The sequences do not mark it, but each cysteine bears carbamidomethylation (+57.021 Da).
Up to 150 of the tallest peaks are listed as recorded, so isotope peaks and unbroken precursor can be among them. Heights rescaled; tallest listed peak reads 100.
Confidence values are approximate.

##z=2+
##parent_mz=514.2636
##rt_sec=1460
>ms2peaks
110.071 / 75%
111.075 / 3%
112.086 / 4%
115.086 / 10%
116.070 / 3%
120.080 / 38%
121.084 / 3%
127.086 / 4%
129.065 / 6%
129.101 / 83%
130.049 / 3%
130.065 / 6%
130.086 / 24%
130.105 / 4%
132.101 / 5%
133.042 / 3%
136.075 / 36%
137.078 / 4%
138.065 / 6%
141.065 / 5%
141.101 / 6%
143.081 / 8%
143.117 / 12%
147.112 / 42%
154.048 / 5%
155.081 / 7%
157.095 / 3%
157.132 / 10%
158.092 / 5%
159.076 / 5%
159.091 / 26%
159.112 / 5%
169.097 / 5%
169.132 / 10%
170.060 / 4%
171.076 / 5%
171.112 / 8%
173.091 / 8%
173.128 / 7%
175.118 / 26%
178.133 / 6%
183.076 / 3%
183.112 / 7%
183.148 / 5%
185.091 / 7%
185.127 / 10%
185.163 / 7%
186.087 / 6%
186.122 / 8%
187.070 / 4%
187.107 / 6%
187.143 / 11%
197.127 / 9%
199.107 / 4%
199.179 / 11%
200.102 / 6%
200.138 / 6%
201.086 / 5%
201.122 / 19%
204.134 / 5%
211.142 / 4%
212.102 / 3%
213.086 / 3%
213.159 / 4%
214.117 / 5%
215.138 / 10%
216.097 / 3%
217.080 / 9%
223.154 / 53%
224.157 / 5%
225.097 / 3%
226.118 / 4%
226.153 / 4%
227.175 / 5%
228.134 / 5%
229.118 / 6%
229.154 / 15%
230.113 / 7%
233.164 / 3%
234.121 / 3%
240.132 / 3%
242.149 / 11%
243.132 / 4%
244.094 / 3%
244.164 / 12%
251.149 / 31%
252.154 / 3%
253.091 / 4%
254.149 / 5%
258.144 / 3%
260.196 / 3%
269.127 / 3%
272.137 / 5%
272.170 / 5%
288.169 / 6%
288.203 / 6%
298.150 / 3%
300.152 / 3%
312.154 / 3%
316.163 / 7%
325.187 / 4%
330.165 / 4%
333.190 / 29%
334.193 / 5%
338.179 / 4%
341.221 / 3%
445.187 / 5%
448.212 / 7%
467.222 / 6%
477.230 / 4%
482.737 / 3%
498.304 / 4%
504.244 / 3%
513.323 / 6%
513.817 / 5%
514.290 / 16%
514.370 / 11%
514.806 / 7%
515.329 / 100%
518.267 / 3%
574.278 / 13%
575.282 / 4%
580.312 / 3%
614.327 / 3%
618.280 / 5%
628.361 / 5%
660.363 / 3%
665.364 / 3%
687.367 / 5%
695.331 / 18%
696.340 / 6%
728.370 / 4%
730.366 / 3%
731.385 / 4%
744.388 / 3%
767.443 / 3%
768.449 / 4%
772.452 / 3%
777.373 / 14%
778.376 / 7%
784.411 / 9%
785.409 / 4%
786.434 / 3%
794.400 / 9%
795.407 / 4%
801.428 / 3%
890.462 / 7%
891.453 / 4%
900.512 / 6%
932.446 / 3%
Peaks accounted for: y1 at 147.112 | y2 at 333.190 | y3 at 448.212 | y6 at 777.373 | y7 at 890.462 | b2 at 251.149 | b3 at 338.179 | b4 at 467.222 | b6 at 695.331 | y1-H2O at 129.101 | y1-NH3 at 130.086 | y2-NH3 at 316.163 | a2 at 223.154 | int ISE-H2O at 312.154 | int ISE at 330.165 | int SEID at 445.187 | immonium H at 110.071 | immonium W at 159.091 | immonium H isotope at 111.075 | a2 isotope at 224.157 | b2 isotope at 252.154 | y2 isotope at 334.193 | b6 isotope at 696.340 | y6 isotope at 778.376
Peptide: HISEIDWK (prob. 0.99)
PTMs: none; Monoisotopic mass: 1026.5134 Da; Error: -0.8 ppm; Matched intensity: 35%; Bond coverage: 7 of 7; Measured neutral mass: 1026.513 Da; Termini: one end was not made by the enzyme

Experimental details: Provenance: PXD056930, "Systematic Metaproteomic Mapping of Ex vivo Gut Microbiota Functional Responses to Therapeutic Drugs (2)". Sample details: organism: human gut metagenome; material: feces (ex vivo cultured gut microbiota). Protease used: trypsin. Setup: Orbitrap Exploris 480, HCD.